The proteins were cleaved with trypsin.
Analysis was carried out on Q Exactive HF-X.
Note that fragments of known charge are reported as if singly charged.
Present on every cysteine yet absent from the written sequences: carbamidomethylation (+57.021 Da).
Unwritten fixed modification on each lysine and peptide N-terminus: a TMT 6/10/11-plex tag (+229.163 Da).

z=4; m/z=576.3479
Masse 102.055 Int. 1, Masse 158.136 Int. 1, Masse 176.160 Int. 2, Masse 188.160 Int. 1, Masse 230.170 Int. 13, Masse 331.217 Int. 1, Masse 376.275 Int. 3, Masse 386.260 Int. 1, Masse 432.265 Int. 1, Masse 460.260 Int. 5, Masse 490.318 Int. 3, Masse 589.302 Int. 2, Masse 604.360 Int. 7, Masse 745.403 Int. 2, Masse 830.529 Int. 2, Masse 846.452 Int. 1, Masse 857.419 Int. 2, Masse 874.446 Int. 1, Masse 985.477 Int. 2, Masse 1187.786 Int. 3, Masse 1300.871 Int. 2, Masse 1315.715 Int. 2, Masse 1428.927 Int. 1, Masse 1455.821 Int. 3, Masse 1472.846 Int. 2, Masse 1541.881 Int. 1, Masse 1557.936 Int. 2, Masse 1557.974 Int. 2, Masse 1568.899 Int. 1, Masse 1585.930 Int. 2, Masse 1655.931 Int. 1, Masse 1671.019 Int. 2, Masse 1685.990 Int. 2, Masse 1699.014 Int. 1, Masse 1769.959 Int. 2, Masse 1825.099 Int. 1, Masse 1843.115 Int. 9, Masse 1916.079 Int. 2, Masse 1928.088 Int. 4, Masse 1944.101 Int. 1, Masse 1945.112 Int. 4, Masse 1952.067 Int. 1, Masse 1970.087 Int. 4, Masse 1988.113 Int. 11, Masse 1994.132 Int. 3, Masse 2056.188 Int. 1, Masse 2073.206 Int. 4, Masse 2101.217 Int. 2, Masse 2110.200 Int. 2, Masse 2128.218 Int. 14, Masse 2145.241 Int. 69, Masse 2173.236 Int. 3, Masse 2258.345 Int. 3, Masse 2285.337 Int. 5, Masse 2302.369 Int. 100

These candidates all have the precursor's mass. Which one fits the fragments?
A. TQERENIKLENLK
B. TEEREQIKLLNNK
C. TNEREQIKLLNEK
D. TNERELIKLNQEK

Answer: B (TEEREQIKLLNNK). The b and y ions that match come to 2 for A, 17 for B, 2 for C and 2 for D.

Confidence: near certain
Marked peaks: 2302.369 [parent+], 230.170 [whole tag], 1843.115 [y11+], 604.360 [y3+], 460.260 [b2+], 490.318 [y2+], 376.275 [y1+], 1455.821 [b8-NH3+], 1187.786 [y6+], 1557.936 [a9+], 857.419 [b5-NH3+], 1671.019 [a10+], 1585.930 [b9+], 589.302 [b3+], 745.403 [b4+], 830.529 [y5+], 1557.974 [y9+], 1300.871 [y7+], 1472.846 [b8+], 985.477 [b6-NH3+], 1699.014 [b10+], 1568.899 [b9-NH3+], 331.217 [b1+], 1825.099 [y11-H2O+], 432.265 [a2+], 874.446 [b5+], 846.452 [a5+], 1428.927 [y8+], 102.055 [imm(E)]